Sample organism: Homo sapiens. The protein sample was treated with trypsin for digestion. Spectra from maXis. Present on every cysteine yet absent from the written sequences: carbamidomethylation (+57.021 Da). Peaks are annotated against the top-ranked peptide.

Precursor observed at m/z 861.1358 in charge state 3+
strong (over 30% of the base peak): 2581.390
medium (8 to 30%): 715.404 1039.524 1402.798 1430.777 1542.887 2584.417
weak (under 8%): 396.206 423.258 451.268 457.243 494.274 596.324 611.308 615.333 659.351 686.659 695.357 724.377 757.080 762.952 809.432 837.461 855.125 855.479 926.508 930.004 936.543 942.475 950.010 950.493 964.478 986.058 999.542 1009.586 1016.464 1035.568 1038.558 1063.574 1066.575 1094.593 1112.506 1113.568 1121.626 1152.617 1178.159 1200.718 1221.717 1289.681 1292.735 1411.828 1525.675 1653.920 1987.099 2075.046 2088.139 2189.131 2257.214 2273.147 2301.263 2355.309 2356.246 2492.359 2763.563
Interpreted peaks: 494.274 -> y5; 942.475 -> y9; 1039.524 -> y10; 1152.617 -> y11; 1289.681 -> y12; 986.058 -> y19(2+); 451.268 -> b4; 611.308 -> b5; 724.377 -> b6; 837.461 -> b7; 936.543 -> b8; 1221.717 -> b11; 1292.735 -> b12; 715.404 -> b13(2+); 1542.887 -> b14; 1987.099 -> b18; 2088.139 -> b19; 2355.309 -> b22; 1178.159 -> b22(2+); 2492.359 -> b23; 762.952 -> b14-H2O(2+); 1035.568 -> b19-H2O(2+); 855.125 -> prec-H2O(3+); 2581.390 -> prec
Peptide: LLSHCLLVTLAAHLPAEFTPAVHA
Chance of being right: 99%
PTMs: only the fixed ones
Chemical formula: C119H189N31O31S
Precursor error: -1.2 ppm
Bonds covered: 14 of 23
Protein's organism: Homo sapiens
Cleavage: one end was not made by the enzyme
Order not shown by the fragments: L1-H4, T9-A11, A16-F18, P20-V22